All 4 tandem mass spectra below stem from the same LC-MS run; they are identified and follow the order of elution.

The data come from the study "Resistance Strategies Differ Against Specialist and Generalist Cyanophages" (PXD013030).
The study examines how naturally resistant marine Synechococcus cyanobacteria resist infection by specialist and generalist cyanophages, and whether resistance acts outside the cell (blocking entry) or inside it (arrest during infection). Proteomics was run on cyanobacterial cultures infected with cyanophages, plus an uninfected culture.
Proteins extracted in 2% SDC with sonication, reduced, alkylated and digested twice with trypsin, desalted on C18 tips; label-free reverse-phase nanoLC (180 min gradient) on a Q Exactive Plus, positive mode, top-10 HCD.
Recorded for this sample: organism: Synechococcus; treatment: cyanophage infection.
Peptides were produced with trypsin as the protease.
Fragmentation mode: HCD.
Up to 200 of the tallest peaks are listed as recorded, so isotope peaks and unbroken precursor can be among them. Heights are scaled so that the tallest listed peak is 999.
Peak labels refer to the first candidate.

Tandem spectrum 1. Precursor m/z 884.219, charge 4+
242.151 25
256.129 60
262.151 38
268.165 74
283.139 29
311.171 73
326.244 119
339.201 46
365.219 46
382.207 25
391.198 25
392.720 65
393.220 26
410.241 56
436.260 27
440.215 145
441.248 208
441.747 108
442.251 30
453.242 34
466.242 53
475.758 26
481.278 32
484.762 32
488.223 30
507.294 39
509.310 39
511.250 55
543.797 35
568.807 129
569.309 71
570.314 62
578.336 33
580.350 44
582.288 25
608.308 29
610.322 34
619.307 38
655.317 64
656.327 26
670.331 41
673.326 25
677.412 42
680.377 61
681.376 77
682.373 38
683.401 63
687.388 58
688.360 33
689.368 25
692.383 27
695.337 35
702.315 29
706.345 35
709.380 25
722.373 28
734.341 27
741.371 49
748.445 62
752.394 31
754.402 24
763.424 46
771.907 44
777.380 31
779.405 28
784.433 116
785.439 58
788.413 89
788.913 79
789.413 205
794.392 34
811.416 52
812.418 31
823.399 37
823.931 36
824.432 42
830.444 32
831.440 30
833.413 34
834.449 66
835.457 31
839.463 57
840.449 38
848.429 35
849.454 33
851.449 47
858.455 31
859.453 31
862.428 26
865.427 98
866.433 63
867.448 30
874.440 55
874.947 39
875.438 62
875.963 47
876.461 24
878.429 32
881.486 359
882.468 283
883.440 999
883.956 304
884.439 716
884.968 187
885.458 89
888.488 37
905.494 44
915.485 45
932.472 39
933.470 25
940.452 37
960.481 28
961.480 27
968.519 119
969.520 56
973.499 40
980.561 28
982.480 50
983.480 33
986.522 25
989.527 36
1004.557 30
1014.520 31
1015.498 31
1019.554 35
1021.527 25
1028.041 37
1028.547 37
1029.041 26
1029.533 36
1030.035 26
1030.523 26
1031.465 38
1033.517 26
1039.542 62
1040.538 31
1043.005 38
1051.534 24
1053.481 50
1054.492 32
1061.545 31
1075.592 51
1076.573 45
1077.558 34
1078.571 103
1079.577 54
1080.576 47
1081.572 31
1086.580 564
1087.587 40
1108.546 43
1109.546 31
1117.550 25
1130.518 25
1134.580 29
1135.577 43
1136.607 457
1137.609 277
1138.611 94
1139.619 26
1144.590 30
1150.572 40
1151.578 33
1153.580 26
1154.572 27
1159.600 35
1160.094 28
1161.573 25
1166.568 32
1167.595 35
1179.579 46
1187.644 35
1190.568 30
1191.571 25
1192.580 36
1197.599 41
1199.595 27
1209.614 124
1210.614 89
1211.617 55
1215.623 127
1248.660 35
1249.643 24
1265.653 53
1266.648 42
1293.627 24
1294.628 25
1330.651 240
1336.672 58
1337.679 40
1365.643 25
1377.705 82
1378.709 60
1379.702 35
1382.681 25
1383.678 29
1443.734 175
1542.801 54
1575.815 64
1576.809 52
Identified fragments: 1136.61 [y12], 881.49 [y9], 1137.61 [y12 M+1], 441.25 [y9 2+], 789.41 [y17 2+ M+2], 440.22 [PAAAE internal], 568.81 [y12 2+], 1209.61 [b12], 968.52 [y10], 784.43 [y8], 441.75 [y9 2+ M+1], 1078.57 [b11], 865.43 [b9-NH3], 1138.61 [y12 M+2], 1210.61 [b12 M+1], 788.41 [y17 2+], 1377.71 [b14], 788.91 [y17 2+ M+1], 681.38 [b7 M+1], 268.17 [LPG internal], 311.17 [APAA internal], 569.31 [y12 2+ M+1], 392.72 [y8 2+], 1575.82 [y17], 866.43 [b9-NH3 M+1], 680.38 [b7], 256.13 [PAS internal], 1378.71 [b14 M+1], 785.44 [y8 M+1], 969.52 [y10 M+1], 410.24 [PVAAA internal], 1211.62 [b12 M+2], 1079.58 [b11 M+1], 1265.65 [y13], 1576.81 [y17 M+1], 811.42 [b8], 1080.58 [b11 M+2], 339.20 [APVA internal], 365.22 [PAPV internal], 1266.65 [y13 M+1], 824.43 [y18 2+ M+1], 507.29 [PAPVAA internal], 509.31 [PVAAAV internal], 682.37 [b7 M+2], 1192.58 [b12-NH3], 823.93 [y18 2+], 1379.70 [b14 M+2], 794.39 [b8-NH3], 484.76 [y10 2+], 1081.57 [b11 M+3], 1061.55 [b11-NH3], 812.42 [b8 M+1], 442.25 [y9 2+ M+2], 283.14 [PGQ internal], 779.41 [y17-H2O 2+], 475.76 [y10-H2O 2+], 1139.62 [y12 M+3], 393.22 [y8 2+ M+1], 382.21 [b4], 242.15 [VAA internal]
Candidate peptides: {"NLPGQAVMAPVMPAPVAAAVAPAAAEPASPPPAATATR at M+2": 0.90}
Modifications: none | Share of listed intensity explained: 36% | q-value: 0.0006

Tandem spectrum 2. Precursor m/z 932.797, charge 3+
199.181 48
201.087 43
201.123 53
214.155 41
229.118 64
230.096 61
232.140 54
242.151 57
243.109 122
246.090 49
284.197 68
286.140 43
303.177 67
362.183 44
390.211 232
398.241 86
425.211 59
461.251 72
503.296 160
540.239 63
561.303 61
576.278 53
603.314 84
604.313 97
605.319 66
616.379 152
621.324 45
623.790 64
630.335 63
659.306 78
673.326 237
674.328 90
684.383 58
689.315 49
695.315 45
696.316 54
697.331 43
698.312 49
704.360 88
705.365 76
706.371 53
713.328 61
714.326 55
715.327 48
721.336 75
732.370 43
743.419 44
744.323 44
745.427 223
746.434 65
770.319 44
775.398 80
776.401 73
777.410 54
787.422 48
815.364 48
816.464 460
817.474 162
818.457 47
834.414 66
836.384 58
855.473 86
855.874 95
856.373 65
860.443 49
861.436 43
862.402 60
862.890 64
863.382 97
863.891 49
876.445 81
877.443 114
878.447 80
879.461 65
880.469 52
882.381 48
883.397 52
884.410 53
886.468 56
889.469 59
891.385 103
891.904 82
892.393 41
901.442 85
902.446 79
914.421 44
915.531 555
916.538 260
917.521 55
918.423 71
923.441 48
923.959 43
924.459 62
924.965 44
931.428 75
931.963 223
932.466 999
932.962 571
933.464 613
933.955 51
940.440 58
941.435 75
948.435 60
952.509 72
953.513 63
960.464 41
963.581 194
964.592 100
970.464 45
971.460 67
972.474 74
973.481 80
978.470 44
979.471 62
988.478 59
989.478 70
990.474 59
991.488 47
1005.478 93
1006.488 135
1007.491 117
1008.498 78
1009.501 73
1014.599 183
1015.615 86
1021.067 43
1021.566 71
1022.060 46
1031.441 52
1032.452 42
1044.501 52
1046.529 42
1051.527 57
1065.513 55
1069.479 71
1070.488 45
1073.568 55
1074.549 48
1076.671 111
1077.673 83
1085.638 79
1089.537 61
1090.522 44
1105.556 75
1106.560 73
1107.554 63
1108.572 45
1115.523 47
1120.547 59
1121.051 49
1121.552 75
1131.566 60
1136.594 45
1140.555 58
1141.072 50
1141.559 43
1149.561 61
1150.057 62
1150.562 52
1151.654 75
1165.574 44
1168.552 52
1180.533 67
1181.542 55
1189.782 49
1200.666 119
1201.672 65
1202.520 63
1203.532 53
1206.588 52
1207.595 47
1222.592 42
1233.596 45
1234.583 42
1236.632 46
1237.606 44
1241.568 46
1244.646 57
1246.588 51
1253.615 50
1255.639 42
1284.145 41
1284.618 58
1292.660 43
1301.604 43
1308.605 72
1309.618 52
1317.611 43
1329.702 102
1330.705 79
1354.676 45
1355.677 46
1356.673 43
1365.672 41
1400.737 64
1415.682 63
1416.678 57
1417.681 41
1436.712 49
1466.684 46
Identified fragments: 932.47 [precursor 3+], 915.53 [y8], 816.46 [y7], 916.54 [y8 M+1], 390.21 [y3], 745.43 [y6], 1014.60 [y9], 817.47 [y7 M+1], 503.30 [y4], 616.38 [y5], 1200.67 [y11], 891.39 [b16 2+], 1329.70 [y12], 855.87 [b15 2+], 1085.64 [y10], 1330.71 [y12 M+1], 1308.61 [b11], 303.18 [y2], 1180.53 [b10], 746.43 [y6 M+1], 856.37 [b15 2+ M+1], 1201.67 [y11 M+1], 1400.74 [y13], 229.12 [b2], 1065.51 [b9], 1181.54 [b10 M+1], 201.12 [a2], 1309.62 [b11 M+1], 689.32 [b12-H2O 2+], 698.31 [b12 2+], 882.38 [b16-H2O 2+], 1466.68 [b13], 1090.52 [b20 2+], 286.14 [DAV internal], 1284.15 [y23 2+]
Candidate peptides: {"LDIKN(+0.98)STEYDQSAEDAVVAELISQR at M+1": 0.90}
Modifications: deamidation on N5 | Share of listed intensity explained: 30%

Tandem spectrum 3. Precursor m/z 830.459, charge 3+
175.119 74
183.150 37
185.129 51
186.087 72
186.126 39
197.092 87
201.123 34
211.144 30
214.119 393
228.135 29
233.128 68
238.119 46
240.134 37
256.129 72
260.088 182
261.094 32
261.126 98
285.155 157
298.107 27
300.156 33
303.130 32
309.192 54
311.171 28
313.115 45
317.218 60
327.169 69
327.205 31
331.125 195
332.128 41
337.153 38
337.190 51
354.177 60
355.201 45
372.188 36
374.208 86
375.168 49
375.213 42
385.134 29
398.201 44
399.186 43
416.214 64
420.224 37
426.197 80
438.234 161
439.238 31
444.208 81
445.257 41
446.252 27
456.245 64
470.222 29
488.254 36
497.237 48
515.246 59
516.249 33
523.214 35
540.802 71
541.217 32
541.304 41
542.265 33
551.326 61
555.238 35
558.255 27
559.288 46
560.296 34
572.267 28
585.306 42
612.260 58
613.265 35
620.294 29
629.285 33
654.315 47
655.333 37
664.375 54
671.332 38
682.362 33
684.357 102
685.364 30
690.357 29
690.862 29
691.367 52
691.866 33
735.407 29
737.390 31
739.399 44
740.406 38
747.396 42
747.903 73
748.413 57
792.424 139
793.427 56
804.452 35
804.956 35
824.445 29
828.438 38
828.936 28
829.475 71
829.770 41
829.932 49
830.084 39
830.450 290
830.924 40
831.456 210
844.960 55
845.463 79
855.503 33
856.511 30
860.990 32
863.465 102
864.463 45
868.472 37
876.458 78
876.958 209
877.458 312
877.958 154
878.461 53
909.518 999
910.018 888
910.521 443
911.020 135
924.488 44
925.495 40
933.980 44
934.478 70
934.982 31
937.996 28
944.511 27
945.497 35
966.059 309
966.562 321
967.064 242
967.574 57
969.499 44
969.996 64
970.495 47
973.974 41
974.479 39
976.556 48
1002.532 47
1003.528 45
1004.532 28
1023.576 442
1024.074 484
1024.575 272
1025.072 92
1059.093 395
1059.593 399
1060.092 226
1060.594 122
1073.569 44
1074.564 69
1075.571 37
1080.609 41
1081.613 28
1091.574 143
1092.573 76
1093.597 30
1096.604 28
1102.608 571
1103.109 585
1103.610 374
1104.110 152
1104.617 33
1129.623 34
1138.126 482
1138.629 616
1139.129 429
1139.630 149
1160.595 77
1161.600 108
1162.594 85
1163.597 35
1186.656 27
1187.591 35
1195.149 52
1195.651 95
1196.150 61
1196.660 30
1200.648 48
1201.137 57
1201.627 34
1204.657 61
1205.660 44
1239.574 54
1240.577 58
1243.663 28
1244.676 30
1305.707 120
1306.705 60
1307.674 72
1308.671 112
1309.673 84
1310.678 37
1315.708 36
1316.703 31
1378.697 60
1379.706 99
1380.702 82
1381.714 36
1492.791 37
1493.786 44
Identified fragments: 909.52 [y16 2+], 910.02 [y16 2+ M+1], 1138.63 [y21 2+ M+1], 1103.11 [y20 2+ M+1], 1102.61 [y20 2+], 1024.07 [y18 2+ M+1], 1138.13 [y21 2+], 910.52 [y16 2+ M+2], 1023.58 [y18 2+], 1139.13 [y21 2+ M+2], 1059.59 [y19 2+ M+1], 1059.09 [y19 2+], 214.12 [b2], 1103.61 [y20 2+ M+2], 966.56 [y17 2+ M+1], 966.06 [y17 2+], 1024.58 [y18 2+ M+2], 967.06 [y17 2+ M+2], 1060.09 [y19 2+ M+2], 285.16 [b3], 1104.11 [y20 2+ M+3], 1139.63 [y21 2+ M+3], 911.02 [y16 2+ M+3], 1060.59 [y19 2+ M+3], 863.47 [b9-H2O], 1195.65 [y22 2+ M+1], 1025.07 [y18 2+ M+3], 197.09 [b2-NH3], 426.20 [b5-NH3], 175.12 [y1], 747.90 [y13 2+], 186.09 [NA internal], 540.80 [y9 2+], 1196.15 [y22 2+ M+2], 354.18 [b4-H2O], 967.57 [y17 2+ M+3], 691.37 [y12 2+], 1195.15 [y22 2+], 654.32 [b7-NH3], 864.46 [b9-H2O M+1], 739.40 [y13-NH3 2+], 924.49 [y8], 541.30 [y9 2+ M+1], 925.50 [y8 M+1], 186.13 [a2], 671.33 [b7], 183.15 [LP-CO internal], 372.19 [b4], 804.96 [y14 2+ M+1], 804.45 [y14 2+], 1129.62 [y21-NH3 2+], 201.12 [LS internal], 691.87 [y12 2+ M+1], 300.16 [ADL internal], 682.36 [y12-H2O 2+], 860.99 [y15 2+], 1093.60 [y20-H2O 2+], 1244.68 [precursor 2+], 211.14 [LP internal], 1196.66 [y22 2+ M+3], 824.45 [precursor-NH3 3+], 735.41 [y20 3+], 558.26 [b6]
Candidate peptides: {"VNASADLPLLLSVDRPAVFTYAR at M+1": 0.99}
Modifications: none | Share of listed intensity explained: 59% | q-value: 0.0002

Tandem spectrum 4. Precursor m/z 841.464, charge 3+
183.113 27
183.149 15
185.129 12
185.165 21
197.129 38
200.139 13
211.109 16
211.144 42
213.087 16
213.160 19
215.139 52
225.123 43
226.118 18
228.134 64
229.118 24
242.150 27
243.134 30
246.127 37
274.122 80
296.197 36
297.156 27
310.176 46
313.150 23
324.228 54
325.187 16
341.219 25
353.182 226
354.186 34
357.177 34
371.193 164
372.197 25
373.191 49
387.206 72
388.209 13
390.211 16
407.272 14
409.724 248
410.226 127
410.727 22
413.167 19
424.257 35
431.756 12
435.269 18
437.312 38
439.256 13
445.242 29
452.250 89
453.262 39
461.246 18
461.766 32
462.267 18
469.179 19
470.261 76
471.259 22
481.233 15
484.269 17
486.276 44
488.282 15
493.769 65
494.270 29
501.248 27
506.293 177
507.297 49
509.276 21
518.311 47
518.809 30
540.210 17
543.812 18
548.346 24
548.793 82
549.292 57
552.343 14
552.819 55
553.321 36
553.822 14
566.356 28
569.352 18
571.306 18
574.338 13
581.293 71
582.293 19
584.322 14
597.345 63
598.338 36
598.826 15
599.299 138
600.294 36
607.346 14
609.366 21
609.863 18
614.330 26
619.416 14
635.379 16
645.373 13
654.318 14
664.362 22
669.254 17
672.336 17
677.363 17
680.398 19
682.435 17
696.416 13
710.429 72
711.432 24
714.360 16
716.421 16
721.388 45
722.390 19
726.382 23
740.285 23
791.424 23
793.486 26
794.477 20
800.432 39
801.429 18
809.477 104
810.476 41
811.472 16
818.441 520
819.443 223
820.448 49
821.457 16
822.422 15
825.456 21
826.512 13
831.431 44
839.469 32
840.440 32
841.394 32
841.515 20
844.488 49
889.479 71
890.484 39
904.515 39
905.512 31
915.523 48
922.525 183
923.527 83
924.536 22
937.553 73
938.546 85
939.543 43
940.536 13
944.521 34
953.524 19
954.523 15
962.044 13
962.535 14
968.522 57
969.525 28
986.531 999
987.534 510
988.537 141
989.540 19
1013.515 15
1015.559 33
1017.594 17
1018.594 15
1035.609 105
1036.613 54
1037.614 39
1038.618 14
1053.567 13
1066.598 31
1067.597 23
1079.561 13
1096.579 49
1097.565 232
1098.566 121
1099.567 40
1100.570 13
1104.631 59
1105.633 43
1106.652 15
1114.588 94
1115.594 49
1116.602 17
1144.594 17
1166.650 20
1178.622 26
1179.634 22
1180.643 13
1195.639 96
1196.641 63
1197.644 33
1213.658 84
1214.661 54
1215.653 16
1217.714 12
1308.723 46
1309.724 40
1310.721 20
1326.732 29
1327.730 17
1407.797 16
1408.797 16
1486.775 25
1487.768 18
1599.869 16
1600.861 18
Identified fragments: 986.53 [y10], 818.44 [y8], 987.53 [y10 M+1], 409.72 [y8 2+], 1097.57 [y11-NH3], 353.18 [b3-H2O], 819.44 [y8 M+1], 922.53 [b8], 506.29 [y4], 371.19 [b3], 988.54 [y10 M+2], 599.30 [b5], 410.23 [y8 2+ M+1], 1098.57 [y11-NH3 M+1], 1035.61 [b9], 1195.64 [b10], 1114.59 [y11], 452.25 [b4-H2O], 1213.66 [y12], 923.53 [b8 M+1], 548.79 [y11-H2O 2+], 274.12 [LC(+57.02) internal], 470.26 [b4], 710.43 [PLILC(+57.02)L internal], 387.21 [ILC(+57.02) internal], 581.29 [b5-H2O], 889.48 [y9], 493.77 [y10 2+], 228.13 [QV internal], 1196.64 [b10 M+1], 597.35 [PLILC(+57.02) internal], 549.29 [y11-H2O 2+ M+1], 968.52 [y10-H2O], 1036.61 [b9 M+1], 324.23 [PLI internal], 1214.66 [y12 M+1], 215.14 [a2], 373.19 [C(+57.02)LV internal], 1096.58 [y11-H2O], 1115.59 [y11 M+1], 820.45 [y8 M+2], 507.30 [y4 M+1], 310.18 [y2], 1308.72 [b11], 721.39 [y7], 486.28 [LC(+57.02)LV internal], 225.12 [b2-H2O], 211.14 [PL internal], 1309.72 [b11 M+1], 1099.57 [y11-NH3 M+2], 800.43 [y15 2+], 1037.61 [b9 M+2], 904.52 [b8-H2O], 890.48 [y9 M+1], 197.13 [PV internal], 437.31 [PLIL internal], 246.13 [LC(+57.02)-CO internal], 357.18 [QVE internal], 354.19 [b3-H2O M+1], 1197.64 [b10 M+2], 905.51 [b8-H2O M+1], 243.13 [b2], 494.27 [y10 2+ M+1], 445.24 [y9 2+], 1326.73 [y13], 969.53 [y10-H2O M+1], 242.15 [LQ internal], 501.25 [C(+57.02)LVQ internal], 297.16 [QPA internal], 1178.62 [b10-NH3], 1486.78 [y14], 372.20 [b3 M+1], 341.22 [LQV internal], 711.43 [PLILC(+57.02)L internal M+1], 229.12 [VE internal], 791.42 [b7-H2O], 313.15 [PGGT internal], 664.36 [y6], 471.26 [b4 M+1], 924.54 [b8 M+2], 410.73 [y8 2+ M+2], 1179.63 [b10-NH3 M+1], 185.17 [LV-CO internal], 1310.72 [b11 M+2], 582.29 [b5-H2O M+1], 953.52 [y18-NH3 2+], 722.39 [y7 M+1], 213.16 [LV internal], 989.54 [y10 M+3], 571.31 [a5], 1487.77 [y14 M+1], 1600.86 [y15 M+1], 226.12 [QP internal], 1017.59 [b9-H2O], 1327.73 [y13 M+1], 1116.60 [y11 M+2], 1408.80 [b12 M+1], 1407.80 [b12], 821.46 [y8 M+3], 1599.87 [y15], 325.19 [VQP internal], 211.11 [VE-H2O internal], 1018.59 [b9-H2O M+1], 183.15 [PL-CO internal], 1038.62 [b9 M+3], 607.35 [y5], 962.04 [y18 2+], 439.26 [VEPL internal], 388.21 [ILC(+57.02) internal M+1], 1180.64 [b10-NH3 M+2], 200.14 [QV-CO internal], 1100.57 [y11-NH3 M+3]
Candidate peptides: {"ELQVEPLILC(+57.02)LVQPAPGGTPVYK at M+1": 0.99}
Modifications: carbamidomethylation on C10 | Share of listed intensity explained: 77% | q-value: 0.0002